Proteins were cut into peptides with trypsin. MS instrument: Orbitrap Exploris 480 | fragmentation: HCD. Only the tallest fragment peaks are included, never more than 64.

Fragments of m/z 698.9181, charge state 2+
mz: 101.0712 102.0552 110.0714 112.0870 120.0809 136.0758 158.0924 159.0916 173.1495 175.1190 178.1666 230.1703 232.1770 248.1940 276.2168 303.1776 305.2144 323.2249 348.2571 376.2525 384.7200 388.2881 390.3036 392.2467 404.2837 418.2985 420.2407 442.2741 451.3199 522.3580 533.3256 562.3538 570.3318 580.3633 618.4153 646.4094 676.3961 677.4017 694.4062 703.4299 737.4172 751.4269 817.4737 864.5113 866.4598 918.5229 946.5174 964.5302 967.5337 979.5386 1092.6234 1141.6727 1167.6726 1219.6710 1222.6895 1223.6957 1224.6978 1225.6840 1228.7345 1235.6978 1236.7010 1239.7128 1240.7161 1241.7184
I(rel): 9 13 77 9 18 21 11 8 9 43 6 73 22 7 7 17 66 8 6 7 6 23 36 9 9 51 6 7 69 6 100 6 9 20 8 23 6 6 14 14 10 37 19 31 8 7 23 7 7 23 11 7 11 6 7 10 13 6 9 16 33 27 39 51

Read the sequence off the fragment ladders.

From precursor m/z 698.9181 and charge 2+, the neutral mass comes to 1395.822 Da.

Starting from water plus a proton (19.018), the y series reads from the C-terminus:
y1 451.3199: +432.3021 = K(+304.21)
y2 580.3633: +129.0434 = E
y3 694.4062: +114.0429 = N
y4 751.4269: +57.0207 = G
y5 864.5113: +113.0844 = L/I
y6 979.5386: +115.0273 = D
Gap between the last y ion and the whole peptide (MH+): 417.29 = L/I with the terminal +304.21

b series, N-terminal residue first, counted from a proton (1.007):
b1 418.2985: +417.2912 = L/I with the terminal +304.21
b2 533.3256: +115.0271 = D
b3 646.4094: +113.0838 = L/I
b4 703.4299: +57.0205 = G
b5 817.4737: +114.0438 = N
b6 946.5174: +129.0437 = E
Between the last b ion and the whole peptide (MH+ - H2O): 432.30 = K(+304.21)

Peptide match (tmtpro)-LDIGNEK(tmtpro); calc. mass 1395.822 Da. The steps do not tell L from I, so the letters chosen there are not shown by the ladders.

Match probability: 99%
Annotated peaks: 102.0552 [E immonium] | 305.2144 [cleaved tag] | 390.3036 [a1] | 418.2985 [b1] | 451.3199 [y1] | 533.3256 [b2] | 562.3538 [y2-18] | 580.3633 [y2] | 618.4153 [a3] | 646.4094 [b3] | 676.3961 [y3-18] | 694.4062 [y3] | 703.4299 [b4] | 751.4269 [y4] | 817.4737 [b5] | 864.5113 [y5] | 918.5229 [a6] | 946.5174 [b6] | 979.5386 [y6]